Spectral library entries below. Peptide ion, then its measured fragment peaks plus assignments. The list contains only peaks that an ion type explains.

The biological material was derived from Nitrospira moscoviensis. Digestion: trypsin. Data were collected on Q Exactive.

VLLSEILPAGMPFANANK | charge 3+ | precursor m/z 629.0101
{130.086, 6} <y1-NH3> / {141.102, 18} <int. PA-CO> / {147.112, 7} <y1> / {169.096, 19} <int. PA> / {183.111, 4} <int. LS-H2O>
{185.164, 49} <a2> / {186.087, 11} <int. AN> / {199.070, 3} <int. SE-H2O> / {199.180, 6} <int. LL-CO> / {201.122, 7} <int. LS>
{213.159, 41} <b2> / {217.081, 19} <int. SE> / {217.132, 30} <int. PF-CO> / {226.117, 65} <int. PAG> / {227.174, 8} <int. LL>
{243.143, 4} <y2-H2O> / {244.128, 5} <y2-NH3> / {245.127, 22} <int. PF> / {257.124, 4} <int. ANA> / {261.154, 14} <y2>
{312.154, 23} <int. LSE-H2O> / {314.207, 3} <int. LLS> / {316.166, 14} <int. PFA> / {326.242, 15} <b3> / {330.164, 40} <int. LSE>
{332.192, 13} <y3> / {333.154, 5} <int. FAN> / {339.200, 4} <int. LPAG> / {356.216, 3} <int. EIL> / {357.157, 13} <int. PAGM>
{381.199, 44} <y7 2+> / {395.263, 3} <b4-H2O> / {404.193, 3} <int. FANA> / {413.276, 4} <b4> / {430.205, 16} <int. PFAN>
{443.247, 27} <int. LLSE> / {446.234, 17} <y4> / {500.246, 4} <y5-NH3> / {501.244, 17} <int. PFANA> / {514.319, 5} <a5>
{517.270, 37} <y5> / {524.305, 19} <b5-H2O> / {542.316, 27} <b5> / {559.276, 6} <y11 2+> / {615.286, 5} <int. PFANAN>
{627.406, 6} <a6> / {637.388, 15} <b6-H2O> / {655.399, 23} <b6> / {664.337, 30} <y6> / {744.365, 13} <y7-NH3>
{750.469, 4} <b7-H2O> / {761.390, 100} <y7> / {768.487, 9} <b7> / {892.428, 4} <y8> / {949.451, 15} <y9>
{993.586, 3} <b10> / {1020.485, 9} <y10> / {1100.517, 3} <y11-NH3> / {1117.537, 23} <y11>
Confidence in the match: 99%

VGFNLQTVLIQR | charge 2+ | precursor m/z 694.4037
{101.071, 30} <imm(Q)> / {112.087, 9} <imm(R-NH3)> / {120.080, 100} <imm(F)> / {129.102, 35} <a2> / {157.097, 9} <b2>
{175.118, 51} <y1> / {303.176, 21} <y2> / {304.163, 10} <b3> / {319.137, 14} <int. GFN> / {416.259, 13} <y3>
{529.343, 28} <y4> / {628.411, 19} <y5> / {729.458, 52} <y6> / {857.513, 56} <y7>
Confidence in the match: 99%

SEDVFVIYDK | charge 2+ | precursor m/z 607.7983
{84.045, 11} <imm(E-H2O)> / {84.081, 11} <imm(K-NH3)> / {86.097, 86} <imm(L/I)> / {102.055, 7} <imm(E)> / {120.081, 33} <imm(F)>
{129.102, 25} <y1-H2O> / {130.085, 6} <y1-NH3> / {136.076, 19} <imm(Y)> / {147.112, 35} <y1> / {189.086, 100} <a2>
{199.070, 7} <b2-H2O> / {217.080, 58} <b2> / {262.138, 32} <y2> / {314.095, 7} <b3-H2O> / {332.108, 68} <b3>
{346.209, 14} <int. VFV> / {360.227, 11} <int. FVI> / {362.169, 33} <int. DVF> / {413.164, 7} <b4-H2O> / {425.201, 46} <y3>
{461.237, 20} <int. DVFV> / {538.285, 31} <y4> / {637.350, 14} <y5> / {784.416, 24} <y6>
Confidence in the match: 99%

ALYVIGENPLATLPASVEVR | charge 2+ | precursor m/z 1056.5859
{175.119, 16} <y1> / {185.128, 11} <b2> / {235.143, 16} <int. YV-CO> / {263.138, 10} <int. YV> / {274.186, 15} <y2>
{348.190, 72} <b3> / {376.222, 10} <int. LYV> / {403.227, 7} <y3> / {419.265, 15} <a4> / {447.257, 35} <b4>
{617.363, 6} <b6> / {757.413, 66} <y7> / {870.503, 16} <y8> / {971.545, 38} <y9> / {1042.583, 12} <y10>
{1155.677, 8} <y11> / {1252.719, 100} <y12> / {1366.763, 30} <y13> / {1552.831, 53} <y15> / {1665.904, 14} <y16>
Confidence in the match: 99%